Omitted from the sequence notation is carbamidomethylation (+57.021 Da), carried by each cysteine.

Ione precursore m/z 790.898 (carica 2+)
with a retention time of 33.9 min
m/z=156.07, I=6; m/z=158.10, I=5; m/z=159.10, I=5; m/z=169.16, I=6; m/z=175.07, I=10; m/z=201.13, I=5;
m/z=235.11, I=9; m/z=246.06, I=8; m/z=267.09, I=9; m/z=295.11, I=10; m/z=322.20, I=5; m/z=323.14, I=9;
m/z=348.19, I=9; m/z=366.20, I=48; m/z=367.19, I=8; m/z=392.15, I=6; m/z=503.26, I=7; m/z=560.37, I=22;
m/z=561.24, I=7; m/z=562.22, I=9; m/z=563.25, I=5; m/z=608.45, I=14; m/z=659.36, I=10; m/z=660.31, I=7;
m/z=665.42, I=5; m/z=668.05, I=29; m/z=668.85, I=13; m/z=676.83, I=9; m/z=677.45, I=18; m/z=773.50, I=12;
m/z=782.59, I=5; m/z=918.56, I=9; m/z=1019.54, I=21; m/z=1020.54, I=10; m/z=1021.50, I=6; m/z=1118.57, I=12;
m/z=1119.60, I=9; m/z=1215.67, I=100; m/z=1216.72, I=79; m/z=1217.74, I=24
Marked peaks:
y1	175.07
y7	918.56
y9	1118.57
y10	1215.67
y10^2	608.45
y11^2	676.83
b3	366.20
y1-NH3	158.10
y11-H2O^2	668.05
b3-H2O	348.19
a2	201.13
y4 or b5	562.22
y8 or b9	1019.54
b3 isotope	367.19
y9 isotope	1119.60
y10 isotope	1216.72
Ranked matches:
1) VEHPVTEQVCQVR	0.99
Modified residues: only the fixed ones
Theoretical neutral mass: 1579.7777 Da
Share of listed intensity explained: 63%
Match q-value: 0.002
From protein: 3-methylcrotonyl-CoA carboxylase, putative (Tb08.10K10.840, Q57YQ4)
Precursor neutral mass: 1579.781 Da

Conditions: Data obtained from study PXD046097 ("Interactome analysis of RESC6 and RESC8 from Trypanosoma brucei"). The analysed material came from Trypanosoma brucei. Sample conditions: strain: procyclic form 29-13; material: mitochondrial extract; extract: streptavidin pulldown of biotinylated proteins; genotype: RESC6-TurboID, RESC14 RNAi. Peptides were produced with trypsin as the protease. MS instrument: Orbitrap Fusion Lumos | fragmentation: HCD. Expect fragment mass errors of up to 0.5 m/z.